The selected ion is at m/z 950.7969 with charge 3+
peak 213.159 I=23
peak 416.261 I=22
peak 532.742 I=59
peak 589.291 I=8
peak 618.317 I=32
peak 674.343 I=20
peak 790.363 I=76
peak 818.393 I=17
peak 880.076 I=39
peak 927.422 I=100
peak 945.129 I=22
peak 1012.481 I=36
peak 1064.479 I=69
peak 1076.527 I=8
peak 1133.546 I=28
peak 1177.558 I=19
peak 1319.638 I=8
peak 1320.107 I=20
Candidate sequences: {"LVADWNKDEVAFDAVIHHGDSDQLR": 0.90}
Modified residues: none; Formula: C125H188N36O41; Intensity explained: 94%; Cleavages seen: 11 of 24; Stretches of unproven order: L1-V2, A3-W5, D8-D13, A14-V15, G19-D20, S21-D22, Q23-R25
Ions assigned:
y3 +QLR 416.261
y5 +SD 618.317
y7 +GD 790.363
y8 +H 927.422
y9 +H 1064.479
y9^2+ 532.742
y10 +I 1177.558
y10^2+ 589.291
y12^2+ +AV 674.343
y18^2+ 1012.481
y19^2+ +K 1076.527
y20^2+ +N 1133.546
y23^2+ +ADW 1319.638
y23^3+ 880.076
b2 +LV 213.159
precursor-NH3^3+ 945.129

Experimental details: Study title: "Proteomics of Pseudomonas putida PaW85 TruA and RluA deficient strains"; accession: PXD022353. Sample organism: Pseudomonas putida KT2440. Experimental condition: strain: PaW85 (KT2440 isogenic); material: whole cells; genotype: wild type; medium: M9 glucose + casamino acids; time: mid-log phase. enzyme=trypsin. These spectra were measured on LTQ Orbitrap XL.